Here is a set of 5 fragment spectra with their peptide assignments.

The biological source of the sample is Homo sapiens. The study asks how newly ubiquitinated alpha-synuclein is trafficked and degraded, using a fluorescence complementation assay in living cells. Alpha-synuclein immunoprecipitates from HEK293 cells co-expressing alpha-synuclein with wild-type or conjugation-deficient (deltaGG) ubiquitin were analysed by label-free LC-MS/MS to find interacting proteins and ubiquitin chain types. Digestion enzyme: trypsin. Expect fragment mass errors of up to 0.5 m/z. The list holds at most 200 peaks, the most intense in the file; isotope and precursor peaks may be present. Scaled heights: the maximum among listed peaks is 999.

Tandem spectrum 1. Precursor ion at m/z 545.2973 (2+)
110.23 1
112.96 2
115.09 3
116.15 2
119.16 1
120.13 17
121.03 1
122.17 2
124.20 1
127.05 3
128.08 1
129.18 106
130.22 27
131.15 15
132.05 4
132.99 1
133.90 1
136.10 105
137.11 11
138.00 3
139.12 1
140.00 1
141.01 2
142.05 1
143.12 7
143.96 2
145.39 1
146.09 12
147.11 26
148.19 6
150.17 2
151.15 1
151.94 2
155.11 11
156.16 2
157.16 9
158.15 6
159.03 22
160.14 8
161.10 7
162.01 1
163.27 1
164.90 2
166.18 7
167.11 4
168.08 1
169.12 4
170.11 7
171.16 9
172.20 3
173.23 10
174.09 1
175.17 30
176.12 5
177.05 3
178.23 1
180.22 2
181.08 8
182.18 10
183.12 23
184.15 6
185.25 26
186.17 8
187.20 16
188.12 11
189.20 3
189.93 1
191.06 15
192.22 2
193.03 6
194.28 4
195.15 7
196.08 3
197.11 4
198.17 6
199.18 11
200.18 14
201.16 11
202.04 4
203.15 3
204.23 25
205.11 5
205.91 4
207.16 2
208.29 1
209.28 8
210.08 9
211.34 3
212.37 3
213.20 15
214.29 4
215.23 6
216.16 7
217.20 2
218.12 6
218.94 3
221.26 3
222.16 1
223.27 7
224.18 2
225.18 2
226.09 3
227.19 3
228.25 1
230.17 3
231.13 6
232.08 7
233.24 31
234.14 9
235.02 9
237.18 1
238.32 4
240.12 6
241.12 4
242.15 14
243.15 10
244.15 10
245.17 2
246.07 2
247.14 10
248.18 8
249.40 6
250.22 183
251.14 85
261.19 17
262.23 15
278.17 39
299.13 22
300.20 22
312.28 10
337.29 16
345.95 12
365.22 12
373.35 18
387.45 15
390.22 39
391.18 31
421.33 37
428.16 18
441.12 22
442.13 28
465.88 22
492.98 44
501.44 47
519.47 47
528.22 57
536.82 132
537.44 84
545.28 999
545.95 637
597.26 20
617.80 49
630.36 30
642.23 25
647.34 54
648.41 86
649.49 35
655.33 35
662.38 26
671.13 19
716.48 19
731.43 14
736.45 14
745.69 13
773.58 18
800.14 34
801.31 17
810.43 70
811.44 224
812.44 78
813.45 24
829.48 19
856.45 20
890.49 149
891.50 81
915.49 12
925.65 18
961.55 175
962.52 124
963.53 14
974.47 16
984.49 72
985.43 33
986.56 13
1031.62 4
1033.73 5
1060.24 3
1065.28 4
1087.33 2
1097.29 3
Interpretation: KAC[+125.0477]QIFVR
P(correct): 0.90
Peak assignments:
y1+: 175.17
y3+: 421.33
y5+: 662.38
y6+: 890.49
y7+: 961.55
b2+: 200.18
b3+: 428.16
b7+: 915.49
y1-H2O+: 157.16
b2-H2O+: 182.18
b2-NH3+: 183.12
F immonium: 120.13
y6+ M+1: 891.50
y7+ M+1: 962.52

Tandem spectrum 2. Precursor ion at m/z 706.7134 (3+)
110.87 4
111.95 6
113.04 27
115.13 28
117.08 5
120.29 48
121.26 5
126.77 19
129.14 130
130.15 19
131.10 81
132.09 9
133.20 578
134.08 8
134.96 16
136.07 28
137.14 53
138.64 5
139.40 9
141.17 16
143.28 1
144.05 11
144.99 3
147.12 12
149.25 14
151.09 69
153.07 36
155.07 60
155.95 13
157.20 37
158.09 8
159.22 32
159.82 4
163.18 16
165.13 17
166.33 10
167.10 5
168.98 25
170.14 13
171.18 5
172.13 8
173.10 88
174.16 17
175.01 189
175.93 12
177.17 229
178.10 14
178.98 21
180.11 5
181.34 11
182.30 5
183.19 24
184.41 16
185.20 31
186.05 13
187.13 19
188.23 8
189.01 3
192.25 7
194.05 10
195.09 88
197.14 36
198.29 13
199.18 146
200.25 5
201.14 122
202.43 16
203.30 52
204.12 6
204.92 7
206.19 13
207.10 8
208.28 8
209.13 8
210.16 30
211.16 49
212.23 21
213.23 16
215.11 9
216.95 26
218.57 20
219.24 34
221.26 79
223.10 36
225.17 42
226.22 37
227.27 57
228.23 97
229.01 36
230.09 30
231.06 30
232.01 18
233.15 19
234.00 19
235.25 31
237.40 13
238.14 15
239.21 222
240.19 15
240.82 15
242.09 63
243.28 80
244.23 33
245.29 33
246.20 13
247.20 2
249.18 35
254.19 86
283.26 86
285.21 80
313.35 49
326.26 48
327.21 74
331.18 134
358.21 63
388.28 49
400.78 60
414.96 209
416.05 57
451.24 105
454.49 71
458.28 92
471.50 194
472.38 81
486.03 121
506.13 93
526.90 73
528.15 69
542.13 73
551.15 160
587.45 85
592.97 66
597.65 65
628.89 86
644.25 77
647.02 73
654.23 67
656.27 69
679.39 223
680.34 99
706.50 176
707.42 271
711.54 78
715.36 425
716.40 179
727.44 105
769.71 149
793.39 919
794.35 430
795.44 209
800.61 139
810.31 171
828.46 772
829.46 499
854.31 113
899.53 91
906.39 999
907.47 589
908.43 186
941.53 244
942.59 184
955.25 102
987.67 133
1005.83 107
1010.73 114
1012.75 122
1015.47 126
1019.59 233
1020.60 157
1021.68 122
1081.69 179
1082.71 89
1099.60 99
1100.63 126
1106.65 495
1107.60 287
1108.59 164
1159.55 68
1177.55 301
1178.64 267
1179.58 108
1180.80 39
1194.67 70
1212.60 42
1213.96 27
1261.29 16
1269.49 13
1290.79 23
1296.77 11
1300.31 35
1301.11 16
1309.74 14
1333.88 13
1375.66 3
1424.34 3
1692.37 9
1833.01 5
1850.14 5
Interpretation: DKELTGALIASLINC[+125.0477]YIR
P(correct): 0.90
Peak assignments:
y1+: 175.01
y3+: 451.24
y4+: 679.39
y5+: 793.39
y6+: 906.39
y7+: 1019.59
y8+: 1106.65
y9+: 1177.55
y10+: 1290.79
b5+: 587.45
b6+: 644.25
b7+: 715.36
b7++: 358.21
b8+: 828.46
b8++: 414.96
b9+: 941.53
b9++: 471.50
b10+: 1012.75
b11+: 1099.60
b12+: 1212.60
y1-H2O+: 157.20
b8-H2O+: 810.31
b11-H2O+: 1081.69
b12-H2O+: 1194.67
a4+: 458.28
Y immonium: 136.07
y4+ M+1: 680.34
b7+ M+1: 716.40
y5+ M+1: 794.35
b8+ M+1: 829.46
y6+ M+1: 907.47
b9+ M+1: 942.59
y7+ M+1: 1020.60
b11-H2O+ M+1: 1082.71
y8+ M+1: 1107.60
y9+ M+1: 1178.64

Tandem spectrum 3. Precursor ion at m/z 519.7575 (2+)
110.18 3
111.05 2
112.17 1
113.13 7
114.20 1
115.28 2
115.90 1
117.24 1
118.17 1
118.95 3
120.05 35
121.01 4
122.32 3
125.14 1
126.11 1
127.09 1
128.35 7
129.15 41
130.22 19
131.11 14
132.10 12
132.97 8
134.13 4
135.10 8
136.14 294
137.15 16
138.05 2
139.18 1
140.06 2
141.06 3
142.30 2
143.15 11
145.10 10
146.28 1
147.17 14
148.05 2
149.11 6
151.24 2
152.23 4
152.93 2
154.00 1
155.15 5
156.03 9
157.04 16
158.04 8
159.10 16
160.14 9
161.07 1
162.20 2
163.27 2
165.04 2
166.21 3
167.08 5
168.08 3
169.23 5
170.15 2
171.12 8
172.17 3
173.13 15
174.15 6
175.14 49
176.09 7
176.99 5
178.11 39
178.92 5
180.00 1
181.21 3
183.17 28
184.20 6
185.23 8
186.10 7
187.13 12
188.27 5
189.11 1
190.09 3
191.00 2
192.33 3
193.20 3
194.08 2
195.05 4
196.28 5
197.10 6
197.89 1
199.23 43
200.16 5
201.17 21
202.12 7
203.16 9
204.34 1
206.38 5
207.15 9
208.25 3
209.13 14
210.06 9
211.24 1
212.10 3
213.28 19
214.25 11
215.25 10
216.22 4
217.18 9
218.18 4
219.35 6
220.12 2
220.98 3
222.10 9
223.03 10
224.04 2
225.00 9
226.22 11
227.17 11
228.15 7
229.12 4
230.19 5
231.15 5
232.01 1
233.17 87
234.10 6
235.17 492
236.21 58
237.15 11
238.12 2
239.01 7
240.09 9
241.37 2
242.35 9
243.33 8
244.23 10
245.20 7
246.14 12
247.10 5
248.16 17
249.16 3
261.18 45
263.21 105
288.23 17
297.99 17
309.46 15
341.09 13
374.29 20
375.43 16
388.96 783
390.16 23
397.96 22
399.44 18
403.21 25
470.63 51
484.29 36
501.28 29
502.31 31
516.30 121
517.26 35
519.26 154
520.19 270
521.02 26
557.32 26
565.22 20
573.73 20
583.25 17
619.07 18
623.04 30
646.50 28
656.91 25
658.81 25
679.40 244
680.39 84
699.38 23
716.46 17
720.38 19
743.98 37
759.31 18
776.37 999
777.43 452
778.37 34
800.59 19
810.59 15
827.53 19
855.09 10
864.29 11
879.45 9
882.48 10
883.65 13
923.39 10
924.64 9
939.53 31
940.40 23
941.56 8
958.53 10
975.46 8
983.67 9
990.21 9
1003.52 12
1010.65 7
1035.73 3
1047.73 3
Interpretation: VYPYLC[+125.0477]R
P(correct): 0.90
Peak assignments:
y1+: 175.14
y2+: 403.21
y3+: 516.30
y4+: 679.40
y5+: 776.37
y5++: 388.96
y6+: 939.53
b2+: 263.21
a2+: 235.17
Y immonium: 136.14
y3+ M+1: 517.26
y4+ M+1: 680.39
y5+ M+1: 777.43
y6+ M+1: 940.40

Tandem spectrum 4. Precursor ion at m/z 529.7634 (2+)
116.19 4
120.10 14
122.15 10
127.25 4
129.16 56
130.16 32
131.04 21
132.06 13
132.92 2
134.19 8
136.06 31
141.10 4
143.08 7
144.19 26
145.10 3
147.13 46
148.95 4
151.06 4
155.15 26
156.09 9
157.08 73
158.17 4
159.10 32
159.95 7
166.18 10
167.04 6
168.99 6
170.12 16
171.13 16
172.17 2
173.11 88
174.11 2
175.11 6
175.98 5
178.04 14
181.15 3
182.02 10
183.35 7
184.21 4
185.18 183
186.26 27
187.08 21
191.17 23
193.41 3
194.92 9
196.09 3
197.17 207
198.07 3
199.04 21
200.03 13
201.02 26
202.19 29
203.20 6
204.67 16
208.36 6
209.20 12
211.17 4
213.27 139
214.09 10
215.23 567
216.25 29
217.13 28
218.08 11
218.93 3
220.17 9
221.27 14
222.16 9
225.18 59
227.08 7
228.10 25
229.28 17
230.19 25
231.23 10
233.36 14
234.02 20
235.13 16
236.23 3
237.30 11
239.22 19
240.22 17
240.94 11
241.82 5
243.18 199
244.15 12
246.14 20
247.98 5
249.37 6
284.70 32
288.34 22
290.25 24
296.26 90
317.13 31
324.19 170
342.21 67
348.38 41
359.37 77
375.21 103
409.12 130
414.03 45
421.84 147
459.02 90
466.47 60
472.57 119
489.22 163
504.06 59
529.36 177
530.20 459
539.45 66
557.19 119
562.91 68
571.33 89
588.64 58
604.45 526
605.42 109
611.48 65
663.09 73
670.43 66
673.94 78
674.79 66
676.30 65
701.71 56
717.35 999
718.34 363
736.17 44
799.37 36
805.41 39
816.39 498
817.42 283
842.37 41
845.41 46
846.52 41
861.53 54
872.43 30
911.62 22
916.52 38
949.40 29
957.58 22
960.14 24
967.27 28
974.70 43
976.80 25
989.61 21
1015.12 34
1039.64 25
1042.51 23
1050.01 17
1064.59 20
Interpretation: ELVLDNC[+125.0477]K
P(correct): 0.90
Peak assignments:
y1+: 147.13
y2+: 375.21
y3+: 489.22
y4+: 604.45
y5+: 717.35
y6+: 816.39
y6++: 409.12
b2+: 243.18
b3+: 342.21
y1-H2O+: 129.16
y6-NH3+: 799.37
b2-H2O+: 225.18
b3-H2O+: 324.19
a2+: 215.23
y4+ M+1: 605.42
y5+ M+1: 718.34
y6+ M+1: 817.42

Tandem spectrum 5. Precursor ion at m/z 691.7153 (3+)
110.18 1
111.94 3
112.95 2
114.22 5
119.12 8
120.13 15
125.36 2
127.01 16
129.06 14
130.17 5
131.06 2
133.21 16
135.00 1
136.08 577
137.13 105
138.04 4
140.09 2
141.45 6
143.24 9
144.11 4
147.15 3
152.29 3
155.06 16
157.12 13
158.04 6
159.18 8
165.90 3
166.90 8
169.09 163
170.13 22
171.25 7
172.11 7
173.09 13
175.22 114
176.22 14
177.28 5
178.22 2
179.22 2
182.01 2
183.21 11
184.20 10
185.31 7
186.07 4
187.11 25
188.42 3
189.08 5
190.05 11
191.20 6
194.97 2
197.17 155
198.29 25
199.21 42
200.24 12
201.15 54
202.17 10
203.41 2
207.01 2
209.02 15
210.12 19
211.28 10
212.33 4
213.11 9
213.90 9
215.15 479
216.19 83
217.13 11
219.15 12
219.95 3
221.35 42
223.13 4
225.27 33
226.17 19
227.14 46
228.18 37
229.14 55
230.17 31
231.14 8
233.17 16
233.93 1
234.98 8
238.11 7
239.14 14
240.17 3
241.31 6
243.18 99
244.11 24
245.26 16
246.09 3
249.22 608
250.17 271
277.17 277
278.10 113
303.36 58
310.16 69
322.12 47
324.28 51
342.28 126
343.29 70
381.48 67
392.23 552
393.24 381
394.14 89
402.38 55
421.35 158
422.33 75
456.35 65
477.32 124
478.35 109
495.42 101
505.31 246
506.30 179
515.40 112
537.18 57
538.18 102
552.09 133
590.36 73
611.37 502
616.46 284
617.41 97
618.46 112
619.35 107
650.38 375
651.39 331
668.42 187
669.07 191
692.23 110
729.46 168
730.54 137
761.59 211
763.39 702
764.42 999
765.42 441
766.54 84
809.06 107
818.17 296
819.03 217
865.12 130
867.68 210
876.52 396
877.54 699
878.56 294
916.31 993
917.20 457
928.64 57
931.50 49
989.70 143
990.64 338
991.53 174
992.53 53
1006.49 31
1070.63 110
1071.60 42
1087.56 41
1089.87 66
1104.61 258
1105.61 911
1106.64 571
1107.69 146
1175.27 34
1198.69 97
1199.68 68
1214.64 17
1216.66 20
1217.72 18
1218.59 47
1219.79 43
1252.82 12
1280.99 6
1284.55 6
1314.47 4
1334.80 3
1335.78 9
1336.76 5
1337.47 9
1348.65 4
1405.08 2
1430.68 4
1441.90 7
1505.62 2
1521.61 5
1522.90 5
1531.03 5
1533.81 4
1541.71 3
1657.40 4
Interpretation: ELPVLWHQC[+125.0477]LLTLVQR
P(correct): 0.90
Peak assignments:
y1+: 175.22
y2+: 303.36
y3+: 402.38
y4+: 515.40
y6+: 729.46
y8+: 1070.63
y9+: 1198.69
y10++: 668.42
y11++: 761.59
y12++: 818.17
y13++: 867.68
y14++: 916.31
y14+++: 611.37
b2+: 243.18
y12-H2O++: 809.06
b2-H2O+: 225.27
b3-H2O+: 322.12
b4-H2O+: 421.35
a2+: 215.15
y5+ or b9++: 616.46
y8+ M+1: 1071.60
y9+ M+1: 1199.68